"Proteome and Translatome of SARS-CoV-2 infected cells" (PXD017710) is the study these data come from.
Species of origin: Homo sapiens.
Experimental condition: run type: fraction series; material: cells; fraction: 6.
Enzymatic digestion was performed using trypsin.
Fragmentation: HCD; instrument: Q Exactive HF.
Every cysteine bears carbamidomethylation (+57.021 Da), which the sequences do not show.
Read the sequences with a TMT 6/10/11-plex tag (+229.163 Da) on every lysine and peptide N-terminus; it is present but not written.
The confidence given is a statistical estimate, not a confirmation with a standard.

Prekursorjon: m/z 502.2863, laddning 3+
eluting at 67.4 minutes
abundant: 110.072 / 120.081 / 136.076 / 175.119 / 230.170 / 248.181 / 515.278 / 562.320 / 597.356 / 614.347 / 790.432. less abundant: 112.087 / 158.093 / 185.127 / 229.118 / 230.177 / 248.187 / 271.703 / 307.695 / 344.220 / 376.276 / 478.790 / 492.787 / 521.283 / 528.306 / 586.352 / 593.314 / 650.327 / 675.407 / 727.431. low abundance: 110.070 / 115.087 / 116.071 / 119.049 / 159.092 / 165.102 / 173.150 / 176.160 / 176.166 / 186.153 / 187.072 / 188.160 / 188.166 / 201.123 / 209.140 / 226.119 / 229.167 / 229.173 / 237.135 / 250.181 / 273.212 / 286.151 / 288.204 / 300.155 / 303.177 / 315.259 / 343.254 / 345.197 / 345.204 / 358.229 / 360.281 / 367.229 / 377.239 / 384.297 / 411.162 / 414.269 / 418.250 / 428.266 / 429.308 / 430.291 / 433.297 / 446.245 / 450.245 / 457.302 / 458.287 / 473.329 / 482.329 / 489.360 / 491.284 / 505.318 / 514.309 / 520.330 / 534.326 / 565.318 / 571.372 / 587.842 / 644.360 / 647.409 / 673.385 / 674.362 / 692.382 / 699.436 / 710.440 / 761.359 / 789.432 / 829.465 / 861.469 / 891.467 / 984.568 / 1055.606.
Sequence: LRDLQEAFQR
Reliability: high
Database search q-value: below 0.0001; Protein match: Charged multivesicular body protein 7 (CHMP7, Q8WUX9); Protein positions: 74-83; Measured neutral mass: 1503.837 Da; Order taken from the database: L4-Q5
Matched peaks:
m/z 112.087: Imm-R-NH3
m/z 120.081: Imm-F
m/z 158.093: y1-NH3
m/z 175.119: y1
m/z 230.170: cleaved tag
m/z 250.181: b2(2+)
m/z 286.151: y2-NH3
m/z 303.177: y2
m/z 307.695: b3(2+)
m/z 315.259: a1
m/z 343.254: b1
m/z 428.266: b5(2+)
m/z 450.245: y3
m/z 482.329: b2-NH3
m/z 492.787: b6(2+)
m/z 521.283: y4
m/z 528.306: b7(2+)
m/z 597.356: b3-NH3
m/z 650.327: y5
m/z 710.440: b4-NH3
m/z 761.359: y6-NH3
m/z 891.467: y7
m/z 984.568: b6
m/z 1055.606: b7